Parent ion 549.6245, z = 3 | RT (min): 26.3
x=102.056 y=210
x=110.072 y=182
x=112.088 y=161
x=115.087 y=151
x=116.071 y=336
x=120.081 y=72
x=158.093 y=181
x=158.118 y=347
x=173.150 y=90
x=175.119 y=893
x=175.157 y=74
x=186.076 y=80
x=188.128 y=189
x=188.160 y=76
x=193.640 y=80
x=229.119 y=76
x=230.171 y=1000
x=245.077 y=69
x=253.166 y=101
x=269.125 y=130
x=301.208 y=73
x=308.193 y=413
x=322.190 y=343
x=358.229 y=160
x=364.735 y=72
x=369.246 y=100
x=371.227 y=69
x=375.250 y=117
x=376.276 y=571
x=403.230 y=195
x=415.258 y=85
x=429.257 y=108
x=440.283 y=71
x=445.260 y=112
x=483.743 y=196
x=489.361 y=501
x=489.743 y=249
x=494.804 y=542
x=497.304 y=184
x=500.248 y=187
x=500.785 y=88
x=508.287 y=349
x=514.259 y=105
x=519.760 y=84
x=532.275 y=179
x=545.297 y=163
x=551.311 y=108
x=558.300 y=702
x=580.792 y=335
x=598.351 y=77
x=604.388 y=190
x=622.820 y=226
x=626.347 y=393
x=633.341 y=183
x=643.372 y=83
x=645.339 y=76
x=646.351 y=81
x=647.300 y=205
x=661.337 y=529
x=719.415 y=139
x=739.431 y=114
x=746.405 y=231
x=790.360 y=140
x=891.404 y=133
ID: [TMT6plex]-RAGELTE[Methyl]DEVER
Probability: 90%
Modifications: a TMT 6/10/11-plex tag on the N-terminus and methylation on E7
Monoisotopic mass: 1645.8474 Da
Precursor mass error: +2.6 ppm
Explained intensity: 42%
Bonds covered: 8 of 11
Observed mass: 1645.852 Da
Residues the ladder does not order: A2-E4, V10-E11
Peaks accounted for: 102.056 is immonium E; 112.088 is immonium R-NH3; 158.093 is y1-NH3; 175.119 is y1; 193.640 is b1^2; 230.171 is intact tag; 322.190 is b4^2; 403.230 is y3; 429.257 is b6^2; 440.283 is b2-NH3; 497.304 is b3-NH3; 500.785 is b7^2; 514.259 is y4-H2O; 532.275 is y4; 558.300 is b8^2; 622.820 is b9^2; 626.347 is b4-NH3; 643.372 is b4; 647.300 is y5; 739.431 is b5-NH3; 790.360 is y6; 891.404 is y7

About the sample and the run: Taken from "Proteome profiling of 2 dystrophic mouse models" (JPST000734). Sample origin: Mus musculus. The sample: strain: C57BL/6 background; material: tibialis anterior muscle; health: mixed: healthy and Duchenne muscular dystrophy models; time: 16 weeks of age; multiplexed genotypes: wild type, mdx, mdx52 (3 mice each); fraction: IEF fraction 45. The protease here was trypsin. Instrument = Q Exactive; fragmentation = HCD.